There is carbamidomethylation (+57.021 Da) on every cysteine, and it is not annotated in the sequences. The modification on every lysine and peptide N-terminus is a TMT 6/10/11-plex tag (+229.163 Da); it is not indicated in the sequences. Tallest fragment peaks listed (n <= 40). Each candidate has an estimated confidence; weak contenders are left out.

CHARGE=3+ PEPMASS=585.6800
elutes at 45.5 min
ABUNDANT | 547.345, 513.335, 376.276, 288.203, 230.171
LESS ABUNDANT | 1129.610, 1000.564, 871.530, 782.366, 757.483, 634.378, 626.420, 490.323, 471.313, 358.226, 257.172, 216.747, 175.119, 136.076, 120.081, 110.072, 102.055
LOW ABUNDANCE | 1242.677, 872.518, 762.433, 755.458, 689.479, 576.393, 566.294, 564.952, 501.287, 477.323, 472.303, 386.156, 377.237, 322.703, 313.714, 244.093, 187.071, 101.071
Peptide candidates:
1) FLGPLNEELHK	confident
Error: +2.8 ppm; Cleavages seen: 9 of 10; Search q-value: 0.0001; Order taken from the database: P4-L5
Annotation:
102.055 → imm. E
110.072 → imm. H
120.081 → imm. F
230.171 → cleaved tag
244.093 → internal NE
257.172 → y2²⁺
313.714 → y3²⁺
376.276 → y1
377.237 → b1
490.323 → b2
513.335 → y2
547.345 → b3
626.420 → y3
755.458 → y4
757.483 → b5
871.530 → b6
1000.564 → b7
1129.610 → b8
Probably mixed in: QLYQTLTDYDIR [z=3] - y1 175.119, y2 288.203, b2 471.313, y4 566.294, b3 634.378, b4 762.433, y6 782.366

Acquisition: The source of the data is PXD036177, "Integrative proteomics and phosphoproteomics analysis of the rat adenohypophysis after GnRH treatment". Source species: Rattus norvegicus. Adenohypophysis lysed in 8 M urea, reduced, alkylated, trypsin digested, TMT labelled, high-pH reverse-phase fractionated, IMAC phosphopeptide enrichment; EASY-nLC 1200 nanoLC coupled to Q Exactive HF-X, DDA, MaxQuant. Sample conditions: material: adenohypophysis; multiplexed conditions: negative control and GnRH (gonadorelin) treated. Proteins were subjected to digestion with trypsin. Fragmentation = HCD.